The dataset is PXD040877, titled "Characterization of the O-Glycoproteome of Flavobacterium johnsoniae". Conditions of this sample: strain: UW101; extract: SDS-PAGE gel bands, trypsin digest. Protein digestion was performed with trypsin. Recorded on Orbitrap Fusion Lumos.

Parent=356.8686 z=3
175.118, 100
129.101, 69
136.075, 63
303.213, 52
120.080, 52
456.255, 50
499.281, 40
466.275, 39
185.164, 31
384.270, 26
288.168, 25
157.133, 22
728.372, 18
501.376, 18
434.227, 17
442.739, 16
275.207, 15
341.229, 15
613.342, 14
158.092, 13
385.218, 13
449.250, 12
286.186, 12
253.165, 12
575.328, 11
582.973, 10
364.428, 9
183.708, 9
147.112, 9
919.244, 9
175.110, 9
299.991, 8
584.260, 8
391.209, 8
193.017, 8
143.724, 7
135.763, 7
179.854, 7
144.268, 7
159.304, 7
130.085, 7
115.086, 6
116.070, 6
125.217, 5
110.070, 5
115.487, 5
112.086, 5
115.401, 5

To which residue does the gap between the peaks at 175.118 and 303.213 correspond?
The spacing comes out at 128.095. That corresponds to lysine (K), residue mass 128.095.

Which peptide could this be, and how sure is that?
#1 ALRDFYKR 99%

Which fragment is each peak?
* 175.12 = y1
* 136.08 = imm. Y
* 303.21 = y2
* 120.08 = imm. F
* 456.26 = b4
* 499.28 = y7^2
* 466.28 = y3
* 157.13 = a2
* 728.37 = y5
* 434.23 = y6-NH3^2
* 442.74 = y6^2
* 341.23 = b3
* 613.34 = y4
* 158.09 = y1-NH3
* 385.22 = int(LRD)
* 449.25 = y3-NH3
* 286.19 = y2-NH3
* 112.09 = imm. R-NH3

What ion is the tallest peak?
The peak at m/z 175.118 belongs to y1, i.e. the last residue (R), charge 1+.

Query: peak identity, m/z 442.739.
The peak at m/z 442.739 is y6^2: the last 6 residues (RDFYKR), charge 2+.

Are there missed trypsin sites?
2, C-terminal to R3 and K7.